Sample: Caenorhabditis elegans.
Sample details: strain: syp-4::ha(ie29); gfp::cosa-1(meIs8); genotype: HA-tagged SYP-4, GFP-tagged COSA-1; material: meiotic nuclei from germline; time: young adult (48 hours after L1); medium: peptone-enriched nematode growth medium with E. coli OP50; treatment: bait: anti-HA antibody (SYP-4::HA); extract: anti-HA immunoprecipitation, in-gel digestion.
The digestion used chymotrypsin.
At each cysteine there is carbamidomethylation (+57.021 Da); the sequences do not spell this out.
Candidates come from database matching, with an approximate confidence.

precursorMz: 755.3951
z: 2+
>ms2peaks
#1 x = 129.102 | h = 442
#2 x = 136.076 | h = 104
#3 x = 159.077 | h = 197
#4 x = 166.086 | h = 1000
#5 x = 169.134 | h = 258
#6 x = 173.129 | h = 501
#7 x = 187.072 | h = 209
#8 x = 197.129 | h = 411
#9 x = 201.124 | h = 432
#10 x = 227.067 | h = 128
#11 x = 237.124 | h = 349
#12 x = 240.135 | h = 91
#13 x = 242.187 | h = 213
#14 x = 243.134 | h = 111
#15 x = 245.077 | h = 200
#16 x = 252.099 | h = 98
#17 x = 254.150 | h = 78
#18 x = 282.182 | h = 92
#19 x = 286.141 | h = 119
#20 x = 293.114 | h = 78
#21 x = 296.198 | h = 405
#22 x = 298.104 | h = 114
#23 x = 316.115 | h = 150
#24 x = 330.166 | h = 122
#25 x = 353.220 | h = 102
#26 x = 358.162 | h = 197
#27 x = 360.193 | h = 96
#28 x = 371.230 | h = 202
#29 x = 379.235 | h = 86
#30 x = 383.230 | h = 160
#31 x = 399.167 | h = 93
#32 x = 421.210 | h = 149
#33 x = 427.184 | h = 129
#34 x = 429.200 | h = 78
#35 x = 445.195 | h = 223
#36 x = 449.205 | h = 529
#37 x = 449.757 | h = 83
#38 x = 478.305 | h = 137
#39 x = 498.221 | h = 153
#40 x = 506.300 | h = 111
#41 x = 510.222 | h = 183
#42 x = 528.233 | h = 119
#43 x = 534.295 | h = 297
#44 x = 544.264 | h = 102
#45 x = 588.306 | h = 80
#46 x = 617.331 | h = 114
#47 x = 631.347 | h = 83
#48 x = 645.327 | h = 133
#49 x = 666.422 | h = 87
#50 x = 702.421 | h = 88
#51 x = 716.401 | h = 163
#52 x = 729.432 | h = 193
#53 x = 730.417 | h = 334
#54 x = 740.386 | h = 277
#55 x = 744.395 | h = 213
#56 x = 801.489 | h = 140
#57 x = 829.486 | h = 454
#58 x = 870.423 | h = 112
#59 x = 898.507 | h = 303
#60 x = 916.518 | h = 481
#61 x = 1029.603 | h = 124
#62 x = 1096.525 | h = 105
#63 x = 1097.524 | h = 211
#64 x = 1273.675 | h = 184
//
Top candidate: IKEYPVVSIEDAF - secure, 99%
Mods: none
Elemental formula: C71H108N14O22
Error: -0.4 ppm
Bond coverage: 10 of 12
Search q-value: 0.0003
Source protein: Enolase (enol-1, Q27527)
Location: 285-297
Species: Caenorhabditis elegans
Residues whose order the peaks leave open: I1-K2, E10-D11
Peak assignments:
- 166.086: y1
- 916.518: b8
- 829.486: b7
- 296.198: internal PVV
- 237.124: y2
- 730.417: b6
- 898.507: b8-H2O
- 534.295: b4
- 445.195: internal SIED
- 242.187: b2
- 371.230: b3
- 358.162: internal IED
- 1273.675: b11
- 383.230: internal PVVS
- 316.115: internal EDA
- 421.210: internal KEY
- 801.489: a7
- 1029.603: b9
- 330.166: internal SIE
- 298.104: internal EDA-H2O
- 506.300: b9-H2O^2
- 136.076: Y immonium
- 353.220: b3-H2O
- 360.193: internal YPV
- 702.421: a6
- 449.757: b8-H2O^2
- 631.347: b5
- 429.200: internal IEDA